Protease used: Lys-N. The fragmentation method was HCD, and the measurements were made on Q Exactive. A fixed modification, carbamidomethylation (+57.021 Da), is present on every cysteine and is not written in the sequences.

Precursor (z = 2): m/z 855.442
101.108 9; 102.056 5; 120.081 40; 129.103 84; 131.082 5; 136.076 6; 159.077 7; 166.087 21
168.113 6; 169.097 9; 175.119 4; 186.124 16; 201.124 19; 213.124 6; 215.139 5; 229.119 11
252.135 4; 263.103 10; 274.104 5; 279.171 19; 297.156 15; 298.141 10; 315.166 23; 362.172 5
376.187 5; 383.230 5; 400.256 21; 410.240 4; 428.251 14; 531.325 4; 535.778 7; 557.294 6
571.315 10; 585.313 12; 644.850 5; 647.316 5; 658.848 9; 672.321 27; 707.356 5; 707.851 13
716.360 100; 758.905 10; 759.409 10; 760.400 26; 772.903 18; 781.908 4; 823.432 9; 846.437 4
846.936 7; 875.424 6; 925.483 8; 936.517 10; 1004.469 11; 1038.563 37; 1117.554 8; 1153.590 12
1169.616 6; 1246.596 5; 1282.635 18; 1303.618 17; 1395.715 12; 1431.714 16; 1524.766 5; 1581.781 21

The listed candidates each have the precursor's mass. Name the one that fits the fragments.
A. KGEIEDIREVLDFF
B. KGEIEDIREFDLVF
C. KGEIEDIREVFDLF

KGEIEDIREVFDLF, labeled C. Matched b and y ions by option: 17 for A, 15 for B and 21 for C.

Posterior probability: 99%
Fragment ions: a1 at 101.11 | imm E at 102.06 | imm F at 120.08 | y1 at 166.09 | b2-H2O at 168.11 | b2-NH3 at 169.10 | b2 at 186.12 | internal DI-CO at 201.12 | internal DI at 229.12 | internal FD at 263.10 | y2 at 279.17 | b3-H2O at 297.16 | b3-NH3 at 298.14 | b3 at 315.17 | internal VFD at 362.17 | y3-H2O at 376.19 | a4 at 400.26 | b4-H2O at 410.24 | b4 at 428.25 | b9++ at 535.78 | b5 at 557.29 | b10++ at 585.31 | b11++ at 658.85 | b6 at 672.32 | b12-H2O++ at 707.36 | b12-NH3++ at 707.85 | b12++ at 716.36 | b13++ at 772.90 | parent-H2O++ at 846.44 | parent-NH3++ at 846.94 | y7 at 925.48 | y8 at 1038.56 | y9 at 1153.59 | b10 at 1169.62 | y10 at 1282.64 | y11 at 1395.72 | b12 at 1431.71 | y12 at 1524.77 | y13 at 1581.78